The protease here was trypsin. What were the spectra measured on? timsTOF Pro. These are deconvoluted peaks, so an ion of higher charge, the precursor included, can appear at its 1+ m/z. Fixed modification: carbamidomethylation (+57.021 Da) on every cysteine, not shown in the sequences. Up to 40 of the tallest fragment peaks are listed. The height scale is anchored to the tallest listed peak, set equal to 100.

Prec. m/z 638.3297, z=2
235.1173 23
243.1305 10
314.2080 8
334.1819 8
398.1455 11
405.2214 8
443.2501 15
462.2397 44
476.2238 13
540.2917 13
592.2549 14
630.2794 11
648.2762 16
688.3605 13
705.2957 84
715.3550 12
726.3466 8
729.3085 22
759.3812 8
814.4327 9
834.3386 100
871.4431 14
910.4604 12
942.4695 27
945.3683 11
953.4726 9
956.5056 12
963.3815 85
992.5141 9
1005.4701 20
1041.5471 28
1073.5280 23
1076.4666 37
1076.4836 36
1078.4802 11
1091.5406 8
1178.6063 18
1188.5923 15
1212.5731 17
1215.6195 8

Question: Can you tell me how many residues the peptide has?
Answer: Length: 11 residues.

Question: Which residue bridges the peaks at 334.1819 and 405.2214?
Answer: It works out to 71.0395, which fits alanine (A) (residue mass 71.0371).

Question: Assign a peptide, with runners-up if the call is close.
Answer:
1. PHVAYFVPMSK 0.99

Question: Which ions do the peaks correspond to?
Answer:
| m/z | ion |
|---|---|
| 235.12 | b2+ |
| 334.18 | b3+ |
| 405.22 | b4+ |
| 462.24 | y4+ |
| 715.36 | b6+ |
| 814.43 | b7+ |
| 871.44 | y7+ |
| 942.47 | y8+ |
| 1041.55 | y9+ |
| 1178.61 | y10+ |

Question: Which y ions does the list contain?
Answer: y4, y7, y8, y9 and y10.

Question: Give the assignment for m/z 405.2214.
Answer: m/z 405.2214 is labelled b4+, which refers to the first 4 residues (PHVA), charge 1+.